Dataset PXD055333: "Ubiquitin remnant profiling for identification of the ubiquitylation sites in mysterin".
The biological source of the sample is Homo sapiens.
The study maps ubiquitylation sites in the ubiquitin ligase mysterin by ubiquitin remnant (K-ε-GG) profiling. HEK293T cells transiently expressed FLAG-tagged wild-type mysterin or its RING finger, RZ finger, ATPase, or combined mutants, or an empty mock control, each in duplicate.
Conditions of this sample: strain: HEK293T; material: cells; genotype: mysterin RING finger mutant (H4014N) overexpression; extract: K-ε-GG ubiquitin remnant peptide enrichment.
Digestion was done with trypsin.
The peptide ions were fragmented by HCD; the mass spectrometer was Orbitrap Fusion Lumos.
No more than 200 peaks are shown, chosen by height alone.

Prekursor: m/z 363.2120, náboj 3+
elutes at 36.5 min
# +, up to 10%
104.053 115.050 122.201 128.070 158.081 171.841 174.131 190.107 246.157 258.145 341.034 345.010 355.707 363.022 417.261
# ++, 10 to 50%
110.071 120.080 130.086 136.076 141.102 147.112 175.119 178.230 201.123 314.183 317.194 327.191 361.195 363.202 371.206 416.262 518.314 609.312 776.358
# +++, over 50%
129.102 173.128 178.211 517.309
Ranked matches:
* SLGAK(gg)TVAAR - 99%
Formula: C45H82N16O15; Precursor mass error: -0.4 ppm; Cleavages seen: 7 of 9; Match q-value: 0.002; Protein match: Serine dehydratase-like (SDSL, Q96GA7); Position in protein: 228-237; Stretches of unproven order: S1-L2, A4-K5
Fragment ions:
173.128 a2
174.131 a2 iso1
175.119 y1
201.123 b2
246.157 y2
258.145 b3
314.183 int. AK(gg)
317.194 y3
371.206 int. GAK(gg)
416.262 y4
517.309 y5
518.314 y5 iso1